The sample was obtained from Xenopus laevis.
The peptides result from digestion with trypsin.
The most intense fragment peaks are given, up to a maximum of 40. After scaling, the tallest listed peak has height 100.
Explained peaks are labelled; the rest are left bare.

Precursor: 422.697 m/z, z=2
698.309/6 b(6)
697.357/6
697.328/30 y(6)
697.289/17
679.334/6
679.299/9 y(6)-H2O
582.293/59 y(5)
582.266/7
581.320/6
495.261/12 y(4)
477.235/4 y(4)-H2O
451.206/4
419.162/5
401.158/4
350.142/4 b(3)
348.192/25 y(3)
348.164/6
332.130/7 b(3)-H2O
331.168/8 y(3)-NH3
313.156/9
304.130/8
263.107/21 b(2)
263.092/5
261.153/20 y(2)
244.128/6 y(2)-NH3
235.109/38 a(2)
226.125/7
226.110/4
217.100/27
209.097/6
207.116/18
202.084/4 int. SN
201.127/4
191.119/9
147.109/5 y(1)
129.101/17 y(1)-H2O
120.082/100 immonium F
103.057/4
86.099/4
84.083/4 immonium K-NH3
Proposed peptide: FDSFSNK
ID confidence: 99%
PTMs: none | Calculated mass: 843.3763 Da | Share of listed intensity explained: 69% | Cleavages seen: 6 of 6 | Observed mass: 843.379 Da | Order not shown by the fragments: none